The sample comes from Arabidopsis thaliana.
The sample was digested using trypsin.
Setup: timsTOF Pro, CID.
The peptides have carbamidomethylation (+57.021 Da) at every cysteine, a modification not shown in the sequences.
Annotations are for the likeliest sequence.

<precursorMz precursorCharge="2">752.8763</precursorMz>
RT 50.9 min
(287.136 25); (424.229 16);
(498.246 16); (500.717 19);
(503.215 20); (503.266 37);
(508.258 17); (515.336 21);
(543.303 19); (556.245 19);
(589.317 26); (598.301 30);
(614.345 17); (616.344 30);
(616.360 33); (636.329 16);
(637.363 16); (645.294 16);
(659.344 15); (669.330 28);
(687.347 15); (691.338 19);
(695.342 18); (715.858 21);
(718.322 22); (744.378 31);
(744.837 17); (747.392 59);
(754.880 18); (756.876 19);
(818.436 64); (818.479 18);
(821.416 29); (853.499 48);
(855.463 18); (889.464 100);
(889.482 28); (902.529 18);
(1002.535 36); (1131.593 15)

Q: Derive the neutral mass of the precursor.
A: It comes to 1503.738 Da, via (m/z − 1.00728) × 2.

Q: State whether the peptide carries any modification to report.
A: Nope.

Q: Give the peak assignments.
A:
503.266,y4
616.344,y5
747.392,y6
818.436,y7
889.464,y8
1002.535,y9
1131.593,y10
287.136,b4
503.215,b6
687.347,b8
636.329,y12-H2O²⁺
715.858,y14-NH3²⁺
669.330,b8-H2O
659.344,a8
744.378,prec-NH3²⁺

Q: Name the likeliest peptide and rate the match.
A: GSAASELAAMLEAQR 99%

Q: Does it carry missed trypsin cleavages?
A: There are none.

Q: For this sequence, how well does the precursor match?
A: Error +1.9 ppm vs. calculated m/z 752.8748.

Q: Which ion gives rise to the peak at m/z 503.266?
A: It is y4 at m/z 503.266: the last 4 residues (EAQR), charge 1+.